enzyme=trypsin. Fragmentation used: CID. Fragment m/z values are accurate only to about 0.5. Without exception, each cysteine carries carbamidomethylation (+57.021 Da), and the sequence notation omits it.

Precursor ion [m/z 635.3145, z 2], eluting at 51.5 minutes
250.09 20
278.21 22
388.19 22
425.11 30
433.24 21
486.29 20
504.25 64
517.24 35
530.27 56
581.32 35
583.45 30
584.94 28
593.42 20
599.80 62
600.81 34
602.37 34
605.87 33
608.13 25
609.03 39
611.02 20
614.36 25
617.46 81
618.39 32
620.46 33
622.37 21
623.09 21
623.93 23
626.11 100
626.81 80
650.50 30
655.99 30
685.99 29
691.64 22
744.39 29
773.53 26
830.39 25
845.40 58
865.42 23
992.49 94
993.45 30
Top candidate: NYFTNLEVNR (prob. 99%)
Molecular formula: C56H84N16O18
Calculated mass: 1268.6149 Da
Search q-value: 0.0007
Identified fragments: y3 at 388.19, y4 at 517.24, y6 at 744.39, y7 at 845.40, y8 at 992.49, b2 at 278.21, b3 at 425.11, b7-17 at 865.42, a2 at 250.09, parent-18(2+) at 626.11, y8+i at 993.45